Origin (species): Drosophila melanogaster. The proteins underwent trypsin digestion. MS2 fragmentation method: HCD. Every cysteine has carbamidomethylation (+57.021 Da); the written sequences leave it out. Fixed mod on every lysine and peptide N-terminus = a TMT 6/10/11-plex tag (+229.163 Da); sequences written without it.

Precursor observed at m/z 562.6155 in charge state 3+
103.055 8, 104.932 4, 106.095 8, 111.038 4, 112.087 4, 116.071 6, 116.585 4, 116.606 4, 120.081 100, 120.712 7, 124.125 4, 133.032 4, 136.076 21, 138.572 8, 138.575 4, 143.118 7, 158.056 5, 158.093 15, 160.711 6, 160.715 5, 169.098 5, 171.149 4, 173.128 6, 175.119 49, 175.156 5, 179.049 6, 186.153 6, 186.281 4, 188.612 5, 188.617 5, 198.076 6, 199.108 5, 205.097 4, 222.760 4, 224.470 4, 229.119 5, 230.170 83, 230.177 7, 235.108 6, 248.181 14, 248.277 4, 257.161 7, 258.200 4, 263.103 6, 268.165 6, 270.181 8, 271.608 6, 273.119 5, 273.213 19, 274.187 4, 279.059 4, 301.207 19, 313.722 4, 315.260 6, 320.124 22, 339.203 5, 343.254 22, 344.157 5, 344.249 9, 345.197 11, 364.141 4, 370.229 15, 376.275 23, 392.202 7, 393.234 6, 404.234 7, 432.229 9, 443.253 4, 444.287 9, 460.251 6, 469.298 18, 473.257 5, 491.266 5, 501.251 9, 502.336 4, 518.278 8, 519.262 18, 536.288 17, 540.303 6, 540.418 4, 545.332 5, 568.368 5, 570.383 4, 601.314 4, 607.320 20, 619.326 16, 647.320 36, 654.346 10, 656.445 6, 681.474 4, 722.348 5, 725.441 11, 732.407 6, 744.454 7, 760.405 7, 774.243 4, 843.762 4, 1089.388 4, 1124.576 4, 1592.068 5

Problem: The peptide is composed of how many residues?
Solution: The peptide has 13 residues.

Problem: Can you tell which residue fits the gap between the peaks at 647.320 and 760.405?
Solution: Delta = 113.085; match: leucine or isoleucine (L/I) (residue mass 113.084).

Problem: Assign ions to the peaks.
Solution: 175.119 [y1 +R] | 460.251 [y4 +VAD] | 607.320 [y5 +F] | 722.348 [y6 +D] | 345.197 [b1 +D] | 432.229 [b2 +S] | 519.262 [b3 +S] | 647.320 [b4 +Q] | 760.405 [b5 +I] | 158.093 [y1-NH3] | 273.119 [y2-NH3] | 344.157 [y3-NH3] | 501.251 [b3-H2O] | 404.234 [a2] | 491.266 [a3] | 619.326 [a4] | 732.407 [a5] | 320.124 [internal FGD] | 112.087 [R-NH3 immonium] | 120.081 [F immonium] | 230.170 [intact tag]

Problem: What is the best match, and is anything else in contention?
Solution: DSSQIFGDFVADR
Match confidence: 99%

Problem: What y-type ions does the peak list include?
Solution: y1, y4, y5 and y6.